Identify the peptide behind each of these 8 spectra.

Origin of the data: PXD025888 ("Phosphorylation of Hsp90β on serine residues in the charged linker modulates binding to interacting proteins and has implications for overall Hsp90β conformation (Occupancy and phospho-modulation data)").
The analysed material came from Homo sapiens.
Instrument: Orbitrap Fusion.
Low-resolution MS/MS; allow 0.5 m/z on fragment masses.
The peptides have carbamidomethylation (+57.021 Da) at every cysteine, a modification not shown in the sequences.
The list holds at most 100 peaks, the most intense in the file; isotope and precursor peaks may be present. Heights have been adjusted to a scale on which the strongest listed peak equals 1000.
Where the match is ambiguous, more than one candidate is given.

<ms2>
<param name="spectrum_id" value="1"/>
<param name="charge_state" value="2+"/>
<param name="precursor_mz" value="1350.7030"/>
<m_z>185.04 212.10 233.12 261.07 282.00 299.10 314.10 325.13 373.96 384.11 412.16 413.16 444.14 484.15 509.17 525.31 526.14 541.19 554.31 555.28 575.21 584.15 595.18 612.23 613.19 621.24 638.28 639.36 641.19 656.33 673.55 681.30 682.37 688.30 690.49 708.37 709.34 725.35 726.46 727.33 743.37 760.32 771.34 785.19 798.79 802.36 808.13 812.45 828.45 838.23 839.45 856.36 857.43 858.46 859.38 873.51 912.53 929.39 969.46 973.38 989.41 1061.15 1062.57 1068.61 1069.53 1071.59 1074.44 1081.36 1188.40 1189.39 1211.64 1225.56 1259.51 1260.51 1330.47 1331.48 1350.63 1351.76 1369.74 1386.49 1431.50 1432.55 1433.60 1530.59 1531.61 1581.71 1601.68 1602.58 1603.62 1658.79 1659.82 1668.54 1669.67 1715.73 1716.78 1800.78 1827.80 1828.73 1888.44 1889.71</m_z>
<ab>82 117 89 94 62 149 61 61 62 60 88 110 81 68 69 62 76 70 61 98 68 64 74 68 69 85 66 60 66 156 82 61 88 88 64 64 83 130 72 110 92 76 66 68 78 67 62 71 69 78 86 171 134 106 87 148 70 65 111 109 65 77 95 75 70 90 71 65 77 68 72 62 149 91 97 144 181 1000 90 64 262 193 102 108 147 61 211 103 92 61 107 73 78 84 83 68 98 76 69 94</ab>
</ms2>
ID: FISNPNSIILAVTAANTDMATSEALK[+8.0142]
Probability: 99%
Chemical formula: C111[13C]6H194N28[15N]2O40S | Source protein: Dynamin-1-like protein (DNM1L, O00429)
Fragment annotation: 555.28 y5 | 656.33 y6 | 727.33 y7 | 973.38 y9 | 1074.44 y10 | 1188.40 y11 | 1259.51 y12 | 1330.47 y13 | 1431.50 y14 | 1530.59 y15 | 1601.68 y16 | 1827.80 y18 | 261.07 b2 | 760.32 b7 | 873.51 b8 | 638.28 y6-H2O | 1211.64 y24-H2O^2 | 444.14 b4-H2O | 541.19 b5-H2O | 856.36 b8-NH3 | 969.46 b9-NH3 | 1081.36 b10-H2O | 233.12 a2 | 1071.59 a10 or y21^2 | 1189.39 y11 13C | 1260.51 y12 13C | 1432.55 y14 13C | 1602.58 y16 13C | 1828.73 y18 13C

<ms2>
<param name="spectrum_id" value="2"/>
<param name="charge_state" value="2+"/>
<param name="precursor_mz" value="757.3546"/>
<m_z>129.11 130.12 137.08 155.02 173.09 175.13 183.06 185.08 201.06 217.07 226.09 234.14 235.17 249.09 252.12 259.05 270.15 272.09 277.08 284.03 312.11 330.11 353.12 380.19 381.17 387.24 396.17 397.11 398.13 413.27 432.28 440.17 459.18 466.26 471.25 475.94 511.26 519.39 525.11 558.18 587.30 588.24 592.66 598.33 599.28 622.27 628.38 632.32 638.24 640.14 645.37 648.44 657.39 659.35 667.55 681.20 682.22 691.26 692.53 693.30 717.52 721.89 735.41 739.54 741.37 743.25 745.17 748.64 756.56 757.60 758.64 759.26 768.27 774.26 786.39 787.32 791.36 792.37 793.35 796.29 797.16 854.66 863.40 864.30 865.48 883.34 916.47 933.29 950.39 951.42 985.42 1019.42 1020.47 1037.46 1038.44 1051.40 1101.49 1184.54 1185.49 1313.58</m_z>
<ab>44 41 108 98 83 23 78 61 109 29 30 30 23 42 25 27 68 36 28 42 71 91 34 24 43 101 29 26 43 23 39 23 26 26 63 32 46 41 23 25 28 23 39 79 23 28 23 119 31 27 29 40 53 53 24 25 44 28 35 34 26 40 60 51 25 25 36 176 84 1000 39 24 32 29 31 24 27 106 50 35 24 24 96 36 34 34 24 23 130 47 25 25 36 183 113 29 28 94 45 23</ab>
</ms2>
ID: EAEFSSAGHSLQDK[+8.0142]
Probability: 99%
Chemical formula: C57[13C]6H96N16[15N]2O25 | Source protein: Centrosomal protein of 85 kDa (CEP85, Q6P2H3)
Fragment annotation: 155.02 y1 | 270.15 y2 | 398.13 y3 | 511.26 y4 | 598.33 y5 | 735.41 y6 | 792.37 y7 | 863.40 y8 | 432.28 y8^2 | 950.39 y9 | 475.94 y9^2 | 1037.46 y10 | 519.39 y10^2 | 1184.54 y11 | 1313.58 y12 | 657.39 y12^2 | 201.06 b2 | 330.11 b3 | 916.47 b9 | 137.08 y1-H2O | 252.12 y2-H2O | 380.19 y3-H2O | 381.17 y3-NH3 | 1019.42 y10-H2O | 1020.47 y10-NH3 | 183.06 b2-H2O | 312.11 b3-H2O | 459.18 b4-H2O | 985.42 b10-H2O | 173.09 a2 | 748.64 precursor-H2O^2 | 599.28 y5 13C | 793.35 y7 13C | 864.30 y8 13C | 951.42 y9 13C | 1038.44 y10 13C | 1185.49 y11 13C

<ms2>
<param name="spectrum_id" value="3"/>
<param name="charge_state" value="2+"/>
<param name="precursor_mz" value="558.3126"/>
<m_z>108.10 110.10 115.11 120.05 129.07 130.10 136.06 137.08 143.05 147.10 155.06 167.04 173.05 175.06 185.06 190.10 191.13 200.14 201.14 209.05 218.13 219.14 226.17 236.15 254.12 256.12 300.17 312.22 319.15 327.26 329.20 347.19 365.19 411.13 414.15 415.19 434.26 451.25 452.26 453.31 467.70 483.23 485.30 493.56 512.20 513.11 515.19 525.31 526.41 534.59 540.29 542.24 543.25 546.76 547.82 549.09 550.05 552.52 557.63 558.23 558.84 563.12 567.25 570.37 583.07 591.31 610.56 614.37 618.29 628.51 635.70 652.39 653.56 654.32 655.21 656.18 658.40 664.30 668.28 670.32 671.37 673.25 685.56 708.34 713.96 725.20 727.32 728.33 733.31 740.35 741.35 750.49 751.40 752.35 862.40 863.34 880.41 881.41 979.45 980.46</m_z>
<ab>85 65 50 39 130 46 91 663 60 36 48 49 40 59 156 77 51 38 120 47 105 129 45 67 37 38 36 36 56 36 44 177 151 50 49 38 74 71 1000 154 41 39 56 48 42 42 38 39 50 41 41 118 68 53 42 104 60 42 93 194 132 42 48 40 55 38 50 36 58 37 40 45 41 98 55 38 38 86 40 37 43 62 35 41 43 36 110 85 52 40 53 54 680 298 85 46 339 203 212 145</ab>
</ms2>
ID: K[+8.0142]VEPSDPVAR[+10.0083]
Probability: 99%
Chemical formula: C35[13C]12H80N8[15N]6O16 | Source protein: Transcription termination factor 2 (TTF2, Q9UNY4)
Fragment annotation: 185.06 y1 | 256.12 y2 | 452.26 y4 | 567.25 y5 | 654.32 y6 | 751.40 y7 | 880.41 y8 | 979.45 y9 | 236.15 b2 | 365.19 b3 | 664.30 b6 | 167.04 y1-H2O | 862.40 y8-H2O | 218.13 b2-H2O | 219.14 b2-NH3 | 347.19 b3-H2O | 453.31 y4 13C | 655.21 y6 13C | 752.35 y7 13C | 881.41 y8 13C | 980.46 y9 13C

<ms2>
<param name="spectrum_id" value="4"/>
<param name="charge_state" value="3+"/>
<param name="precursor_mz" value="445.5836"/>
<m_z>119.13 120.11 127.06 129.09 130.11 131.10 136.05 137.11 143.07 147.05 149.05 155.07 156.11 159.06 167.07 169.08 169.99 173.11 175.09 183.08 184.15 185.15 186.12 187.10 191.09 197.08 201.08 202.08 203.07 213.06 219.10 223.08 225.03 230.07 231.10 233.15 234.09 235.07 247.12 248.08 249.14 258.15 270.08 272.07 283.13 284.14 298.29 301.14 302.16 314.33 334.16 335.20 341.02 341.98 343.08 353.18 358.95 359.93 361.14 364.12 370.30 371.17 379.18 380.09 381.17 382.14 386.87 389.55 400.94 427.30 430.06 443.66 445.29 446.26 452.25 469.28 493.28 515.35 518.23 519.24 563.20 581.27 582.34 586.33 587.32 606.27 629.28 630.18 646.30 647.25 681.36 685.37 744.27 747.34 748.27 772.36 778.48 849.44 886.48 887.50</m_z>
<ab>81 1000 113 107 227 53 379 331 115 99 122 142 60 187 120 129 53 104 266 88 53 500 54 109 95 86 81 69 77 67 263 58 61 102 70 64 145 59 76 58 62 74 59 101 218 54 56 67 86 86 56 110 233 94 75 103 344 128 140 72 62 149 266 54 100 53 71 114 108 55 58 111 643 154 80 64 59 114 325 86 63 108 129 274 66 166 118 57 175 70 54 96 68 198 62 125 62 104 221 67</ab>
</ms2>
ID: MAFVNSVAK[+8.0142]PPR[+10.0083]
Probability: 99%
Chemical formula: C47[13C]12H97N11[15N]6O15S | Source protein: Elongin-A (ELOA, Q14241)
Fragment annotation: 185.15 y1 | 379.18 y3 | 515.35 y4 | 586.33 y5 | 685.37 y6 | 772.36 y7 | 386.87 y7^2 | 886.48 y8 | 493.28 y9^2 | 203.07 b2 | 563.20 b5 | 167.07 y1-H2O | 361.14 y3-H2O | 518.23 b10-H2O^2 | 175.09 a2 | 120.11 imm F | 380.09 y3 13C | 587.32 y5 13C | 887.50 y8 13C

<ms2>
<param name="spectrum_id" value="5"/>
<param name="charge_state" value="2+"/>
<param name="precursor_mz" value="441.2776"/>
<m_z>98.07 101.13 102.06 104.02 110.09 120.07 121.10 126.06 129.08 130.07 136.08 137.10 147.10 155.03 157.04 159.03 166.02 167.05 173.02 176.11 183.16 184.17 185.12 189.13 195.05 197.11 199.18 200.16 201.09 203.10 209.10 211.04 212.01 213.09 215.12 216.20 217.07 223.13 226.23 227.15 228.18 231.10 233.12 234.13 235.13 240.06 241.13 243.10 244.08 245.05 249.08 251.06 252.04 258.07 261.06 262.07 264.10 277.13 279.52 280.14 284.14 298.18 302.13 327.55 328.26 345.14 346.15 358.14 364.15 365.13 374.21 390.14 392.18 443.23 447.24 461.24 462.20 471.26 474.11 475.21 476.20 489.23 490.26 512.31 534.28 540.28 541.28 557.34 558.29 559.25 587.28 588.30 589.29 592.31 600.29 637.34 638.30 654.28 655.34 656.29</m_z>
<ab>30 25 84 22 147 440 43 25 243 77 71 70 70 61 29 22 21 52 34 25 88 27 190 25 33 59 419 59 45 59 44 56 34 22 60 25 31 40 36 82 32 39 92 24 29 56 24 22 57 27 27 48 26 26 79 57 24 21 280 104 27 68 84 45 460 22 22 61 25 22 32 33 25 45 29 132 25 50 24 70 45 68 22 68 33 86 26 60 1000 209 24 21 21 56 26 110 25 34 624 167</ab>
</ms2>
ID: LLPPYLR[+10.0083]
Probability: 99%
Chemical formula: C37[13C]6H70N6[15N]4O9 | Source protein: Nicotinamide phosphoribosyltransferase (NAMPT, P43490)
Fragment annotation: 185.12 y1 | 298.18 y2 | 461.24 y3 | 558.29 y4 | 655.34 y5 | 328.26 y5^2 | 227.15 b2 | 280.14 y2-H2O | 540.28 y4-H2O | 637.34 y5-H2O | 209.10 b2-H2O | 199.18 a2 | 136.08 imm Y | 462.20 y3 13C | 559.25 y4 13C | 656.29 y5 13C

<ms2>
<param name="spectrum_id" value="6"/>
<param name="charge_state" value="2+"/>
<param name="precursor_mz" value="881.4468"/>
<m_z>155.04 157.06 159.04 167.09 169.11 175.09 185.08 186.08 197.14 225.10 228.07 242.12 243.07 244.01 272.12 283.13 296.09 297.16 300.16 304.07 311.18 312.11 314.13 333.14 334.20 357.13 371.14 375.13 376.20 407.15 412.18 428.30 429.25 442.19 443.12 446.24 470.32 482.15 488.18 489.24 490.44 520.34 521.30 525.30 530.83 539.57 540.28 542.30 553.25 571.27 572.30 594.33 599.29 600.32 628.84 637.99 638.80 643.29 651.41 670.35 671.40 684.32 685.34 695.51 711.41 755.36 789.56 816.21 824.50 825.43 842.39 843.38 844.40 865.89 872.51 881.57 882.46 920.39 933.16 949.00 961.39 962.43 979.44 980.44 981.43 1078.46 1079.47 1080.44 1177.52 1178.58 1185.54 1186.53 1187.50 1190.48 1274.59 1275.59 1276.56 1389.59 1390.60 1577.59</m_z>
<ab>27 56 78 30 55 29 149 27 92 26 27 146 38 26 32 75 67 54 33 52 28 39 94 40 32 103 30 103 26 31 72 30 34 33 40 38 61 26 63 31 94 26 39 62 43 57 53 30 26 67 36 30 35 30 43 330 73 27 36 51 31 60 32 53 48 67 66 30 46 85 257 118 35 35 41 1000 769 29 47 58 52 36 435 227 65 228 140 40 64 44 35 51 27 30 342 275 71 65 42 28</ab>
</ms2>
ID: IAGMDPVVHSALQEER[+10.0083]
Probability: 99%
Chemical formula: C68[13C]6H122N18[15N]4O25S | Source protein: 4'-phosphopantetheine phosphatase (PANK4, Q9NVE7)
Fragment annotation: 314.13 y2 | 443.12 y3 | 571.27 y4 | 755.36 y6 | 842.39 y7 | 979.44 y8 | 490.44 y8^2 | 1177.52 y10 | 1274.59 y11 | 637.99 y11^2 | 1389.59 y12 | 695.51 y12^2 | 242.12 b3 | 488.18 b5 | 920.39 b9 | 296.09 y2-H2O | 553.25 y4-H2O | 961.39 y8-H2O | 225.10 b3-NH3 | 157.06 a2 | 185.08 y1 or b2 | 1078.46 b11 or y9 | 872.51 precursor-H2O^2 | 843.38 y7 13C | 980.44 y8 13C | 1178.58 y10 13C | 1275.59 y11 13C | 1390.60 y12 13C

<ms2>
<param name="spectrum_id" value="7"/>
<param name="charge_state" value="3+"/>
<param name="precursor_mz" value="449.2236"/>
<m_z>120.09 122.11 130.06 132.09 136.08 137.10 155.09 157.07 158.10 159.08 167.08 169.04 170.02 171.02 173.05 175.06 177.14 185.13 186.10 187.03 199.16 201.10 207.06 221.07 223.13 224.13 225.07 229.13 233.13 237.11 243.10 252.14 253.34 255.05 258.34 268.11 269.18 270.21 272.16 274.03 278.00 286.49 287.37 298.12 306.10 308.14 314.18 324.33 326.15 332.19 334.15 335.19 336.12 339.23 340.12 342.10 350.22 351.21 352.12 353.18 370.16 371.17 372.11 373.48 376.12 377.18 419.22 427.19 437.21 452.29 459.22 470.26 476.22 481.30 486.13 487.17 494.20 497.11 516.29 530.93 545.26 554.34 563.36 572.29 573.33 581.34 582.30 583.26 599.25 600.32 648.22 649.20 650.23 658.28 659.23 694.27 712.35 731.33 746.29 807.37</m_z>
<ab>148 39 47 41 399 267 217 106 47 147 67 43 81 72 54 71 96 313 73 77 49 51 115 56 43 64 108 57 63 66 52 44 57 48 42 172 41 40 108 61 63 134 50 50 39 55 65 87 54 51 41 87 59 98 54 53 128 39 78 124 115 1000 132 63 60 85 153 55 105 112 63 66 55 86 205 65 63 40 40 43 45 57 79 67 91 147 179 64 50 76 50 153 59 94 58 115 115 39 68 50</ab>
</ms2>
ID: LVHSYPYDWR[+10.0083]
Probability: 99%
Chemical formula: C58[13C]6H86N12[15N]4O16 | Source protein: Isoleucine--tRNA ligase, mitochondrial (IARS2, Q9NSE4)
Fragment annotation: 185.13 y1 | 371.17 y2 | 486.13 y3 | 649.20 y4 | 746.29 y5 | 350.22 b3 | 437.21 b4 | 600.32 b5 | 581.34 b9^2 | 353.18 y2-H2O | 332.19 b3-H2O | 419.22 b4-H2O | 582.30 b5-H2O | 136.08 imm Y | 159.08 imm W | 351.21 b3 13C | 372.11 y2 13C | 487.17 y3 13C | 583.26 b5-H2O 13C | 650.23 y4 13C

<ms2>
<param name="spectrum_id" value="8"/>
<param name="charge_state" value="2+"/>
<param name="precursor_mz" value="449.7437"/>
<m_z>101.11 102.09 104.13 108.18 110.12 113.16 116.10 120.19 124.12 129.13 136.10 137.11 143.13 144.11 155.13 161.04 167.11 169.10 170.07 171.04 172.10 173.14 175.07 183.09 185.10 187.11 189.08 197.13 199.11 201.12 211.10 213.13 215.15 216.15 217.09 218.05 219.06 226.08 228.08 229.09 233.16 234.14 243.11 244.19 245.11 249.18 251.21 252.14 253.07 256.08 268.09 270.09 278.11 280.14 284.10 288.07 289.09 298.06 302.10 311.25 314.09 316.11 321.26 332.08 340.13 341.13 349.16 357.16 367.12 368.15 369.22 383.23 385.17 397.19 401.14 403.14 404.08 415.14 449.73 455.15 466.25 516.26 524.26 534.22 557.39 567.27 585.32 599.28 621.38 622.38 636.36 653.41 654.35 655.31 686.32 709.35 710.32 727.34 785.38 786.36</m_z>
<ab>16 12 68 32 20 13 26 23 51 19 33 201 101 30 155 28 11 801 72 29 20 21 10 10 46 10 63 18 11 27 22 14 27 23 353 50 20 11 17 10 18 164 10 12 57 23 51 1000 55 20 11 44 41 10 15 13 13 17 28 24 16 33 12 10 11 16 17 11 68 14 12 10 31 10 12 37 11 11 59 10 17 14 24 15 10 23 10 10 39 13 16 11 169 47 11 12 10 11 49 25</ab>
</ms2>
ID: LMSTVDPK[+8.0142]
Probability: 99%
Chemical formula: C32[13C]6H67N7[15N]2O13S | Source protein: Serine/arginine-rich splicing factor 11 (SRSF11, Q05519)
Fragment annotation: 155.13 y1 | 252.14 y2 | 367.12 y3 | 567.27 y5 | 654.35 y6 | 785.38 y7 | 245.11 b2 | 137.11 y1-H2O | 234.14 y2-H2O | 217.09 a2 | 104.13 imm M | 368.15 y3 13C | 655.31 y6 13C | 786.36 y7 13C